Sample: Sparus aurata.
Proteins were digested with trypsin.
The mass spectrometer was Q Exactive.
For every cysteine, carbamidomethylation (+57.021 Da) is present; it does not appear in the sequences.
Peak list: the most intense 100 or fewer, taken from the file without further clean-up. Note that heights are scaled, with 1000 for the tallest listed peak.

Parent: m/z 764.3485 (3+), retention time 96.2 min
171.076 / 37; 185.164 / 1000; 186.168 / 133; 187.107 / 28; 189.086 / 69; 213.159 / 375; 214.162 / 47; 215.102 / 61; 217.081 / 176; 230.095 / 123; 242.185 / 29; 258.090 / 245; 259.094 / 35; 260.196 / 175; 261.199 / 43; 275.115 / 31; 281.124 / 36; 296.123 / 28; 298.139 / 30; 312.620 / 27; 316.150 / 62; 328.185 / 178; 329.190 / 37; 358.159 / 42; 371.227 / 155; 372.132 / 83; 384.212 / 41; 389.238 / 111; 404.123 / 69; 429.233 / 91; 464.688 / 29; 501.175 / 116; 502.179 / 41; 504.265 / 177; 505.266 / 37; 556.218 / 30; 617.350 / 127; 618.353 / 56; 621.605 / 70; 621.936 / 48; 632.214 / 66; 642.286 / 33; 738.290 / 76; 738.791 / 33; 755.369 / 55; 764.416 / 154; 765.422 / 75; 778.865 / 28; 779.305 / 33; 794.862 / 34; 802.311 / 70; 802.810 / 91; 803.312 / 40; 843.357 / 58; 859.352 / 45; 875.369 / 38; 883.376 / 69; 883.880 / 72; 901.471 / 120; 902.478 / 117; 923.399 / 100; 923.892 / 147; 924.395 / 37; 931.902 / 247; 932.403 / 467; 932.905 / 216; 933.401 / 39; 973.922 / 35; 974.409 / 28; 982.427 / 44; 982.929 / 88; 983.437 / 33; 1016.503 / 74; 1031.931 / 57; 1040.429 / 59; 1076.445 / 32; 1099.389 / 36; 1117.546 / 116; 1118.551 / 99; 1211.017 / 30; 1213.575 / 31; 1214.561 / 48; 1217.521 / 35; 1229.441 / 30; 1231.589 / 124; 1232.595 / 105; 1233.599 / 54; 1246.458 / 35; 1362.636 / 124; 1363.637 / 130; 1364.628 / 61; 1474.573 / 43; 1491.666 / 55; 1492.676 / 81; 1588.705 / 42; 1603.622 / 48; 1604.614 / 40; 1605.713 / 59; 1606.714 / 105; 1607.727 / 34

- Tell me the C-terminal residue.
  Lysine, written K.

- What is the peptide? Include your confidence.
  IVDTPCNEMNTDHFLDEIK [99%]

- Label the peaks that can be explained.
  185.164 a2+
186.168 a2+ 13C
187.107 VD-CO internal
189.086 DT-CO internal
213.159 b2+
214.162 b2+ 13C
215.102 VD internal
217.081 DT internal
230.095 PC-CO internal
242.185 y2-H2O+
258.090 PC internal
259.094 PC internal 13C
260.196 y2+
261.199 y2+ 13C
298.139 VDT-H2O internal
316.150 VDT internal
328.185 b3+
329.190 b3+ 13C
358.159 LDE internal
371.227 y3-H2O+
372.132 PCN internal
389.238 y3+
404.123 CNE internal
429.233 b4+
501.175 PCNE internal
502.179 PCNE internal 13C
504.265 y4+
505.266 y4+ 13C
617.350 y5+
618.353 y5+ 13C
632.214 PCNEM internal
883.376 y14++
883.880 y14++ 13C
901.471 y7+
902.478 y7+ 13C
931.902 y15++
932.403 y15++ 13C
932.905 y15++ 13C2
933.401 y15++ 13C3
982.427 y16++
982.929 y16++ 13C
983.437 y16++ 13C2
1016.503 y8+
1117.546 y9+
1118.551 y9+ 13C
1213.575 y10-H2O+
1214.561 y10-NH3+
1231.589 y10+
1232.595 y10+ 13C
1233.599 y10+ 13C2
1362.636 y11+
1363.637 y11+ 13C
1491.666 y12+
1492.676 y12+ 13C
1605.713 y13+
1606.714 y13+ 13C
1607.727 y13+ 13C2

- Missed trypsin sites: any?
  Missed sites: 0.

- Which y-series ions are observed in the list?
  y2, y3, y4, y5, y7, y8, y9, y10, y11, y12, y13, y14, y15 and y16.

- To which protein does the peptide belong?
  Aminopeptidase like 1 (NPEPL1, A0A671YI76), residues 184 to 202.

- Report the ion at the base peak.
  The ion at m/z 185.164 is a2+, corresponding to the first 2 residues (IV), charge 1+, minus CO.